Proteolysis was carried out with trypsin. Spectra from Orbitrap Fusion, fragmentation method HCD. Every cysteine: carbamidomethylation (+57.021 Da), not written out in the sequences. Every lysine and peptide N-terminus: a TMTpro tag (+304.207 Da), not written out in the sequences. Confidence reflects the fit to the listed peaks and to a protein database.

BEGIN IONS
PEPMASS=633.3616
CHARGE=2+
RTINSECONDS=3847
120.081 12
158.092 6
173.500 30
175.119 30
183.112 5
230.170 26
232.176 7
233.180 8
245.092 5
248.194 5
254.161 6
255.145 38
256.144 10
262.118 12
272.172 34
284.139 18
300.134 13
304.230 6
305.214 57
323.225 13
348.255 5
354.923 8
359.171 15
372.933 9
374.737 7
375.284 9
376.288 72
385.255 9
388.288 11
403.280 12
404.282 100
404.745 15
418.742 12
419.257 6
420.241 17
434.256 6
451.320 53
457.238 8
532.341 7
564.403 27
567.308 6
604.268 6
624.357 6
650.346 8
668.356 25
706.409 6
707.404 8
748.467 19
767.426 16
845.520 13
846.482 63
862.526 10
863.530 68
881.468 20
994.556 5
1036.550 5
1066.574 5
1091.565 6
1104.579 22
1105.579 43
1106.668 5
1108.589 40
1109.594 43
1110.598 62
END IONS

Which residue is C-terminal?
Arginine [R].

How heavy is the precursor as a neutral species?
M = (m/z − 1.00728) × 2 = 1264.709 Da.

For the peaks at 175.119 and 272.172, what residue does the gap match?
That is a gap of 97.053, so it matches proline (P) (residue mass 97.053).

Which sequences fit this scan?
{"DFTVNLPR": "very high"}

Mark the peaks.
120.081: immonium F, 158.092: y1-NH3+, 175.119: y1+, 254.161: y2-H2O+, 255.145: y2-NH3+, 272.172: y2+, 305.214: whole tag, 385.255: y3+, 420.241: b1+, 567.308: b2+, 624.357: parent-H2O++, 650.346: b3-H2O+, 668.356: b3+, 767.426: b4+, 846.482: y7+, 881.468: b5+, 994.556: b6+

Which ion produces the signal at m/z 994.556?
m/z 994.556 represents b6+, namely the first 6 residues (DFTVNL), charge 1+.

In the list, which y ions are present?
y1, y2, y3 and y7.